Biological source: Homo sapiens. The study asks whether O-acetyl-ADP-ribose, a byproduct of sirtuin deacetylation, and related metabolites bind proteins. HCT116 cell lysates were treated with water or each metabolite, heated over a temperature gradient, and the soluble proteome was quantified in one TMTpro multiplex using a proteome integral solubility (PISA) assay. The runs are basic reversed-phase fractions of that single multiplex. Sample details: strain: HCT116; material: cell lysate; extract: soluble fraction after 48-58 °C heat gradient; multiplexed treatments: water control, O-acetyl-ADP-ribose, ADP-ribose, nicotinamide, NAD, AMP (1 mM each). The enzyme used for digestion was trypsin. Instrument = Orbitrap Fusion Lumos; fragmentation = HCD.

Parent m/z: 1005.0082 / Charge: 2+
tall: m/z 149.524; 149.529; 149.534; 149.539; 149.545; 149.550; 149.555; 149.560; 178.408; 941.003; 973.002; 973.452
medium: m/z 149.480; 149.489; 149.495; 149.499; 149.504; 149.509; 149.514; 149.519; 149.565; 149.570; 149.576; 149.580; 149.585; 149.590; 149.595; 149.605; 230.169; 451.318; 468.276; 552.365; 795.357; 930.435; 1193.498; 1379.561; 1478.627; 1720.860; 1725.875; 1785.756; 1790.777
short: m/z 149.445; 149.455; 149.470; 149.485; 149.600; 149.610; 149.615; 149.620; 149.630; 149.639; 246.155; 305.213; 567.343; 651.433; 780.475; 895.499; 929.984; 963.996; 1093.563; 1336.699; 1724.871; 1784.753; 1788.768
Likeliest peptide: [TMTpro]-GM[Oxidation]ETIM[Oxidation]DDEVTK[TMTpro] [0.90]
Molecular formula: C71[13C]14H143N15[15N]4O31S2
Calculated mass: 2007.9990 Da
Precursor error: +1.4 ppm
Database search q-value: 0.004
Species: Homo sapiens
Order not shown by the fragments: G1-D7
Peaks accounted for: 305.21 tag ion; 451.32 y1; 552.37 y2; 651.43 y3; 780.48 y4; 895.50 y5; 973.00 prec-CH4SO(2+); 1093.56 y7-CH4SO